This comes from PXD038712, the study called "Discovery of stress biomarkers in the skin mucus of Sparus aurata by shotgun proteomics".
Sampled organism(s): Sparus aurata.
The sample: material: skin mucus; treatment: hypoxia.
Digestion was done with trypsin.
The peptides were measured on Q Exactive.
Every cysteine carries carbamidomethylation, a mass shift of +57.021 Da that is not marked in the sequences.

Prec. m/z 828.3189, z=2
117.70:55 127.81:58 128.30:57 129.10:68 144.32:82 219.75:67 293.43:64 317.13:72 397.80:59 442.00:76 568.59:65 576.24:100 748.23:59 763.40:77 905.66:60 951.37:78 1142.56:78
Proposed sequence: CGVCEVCQSPDCGK
How sure: 0.60
Measured neutral mass: 1654.623 Da
Assigned peaks:
y5: 576.24
y8 +CQS: 951.37
b3 +CGV: 317.13
y1-18: 129.10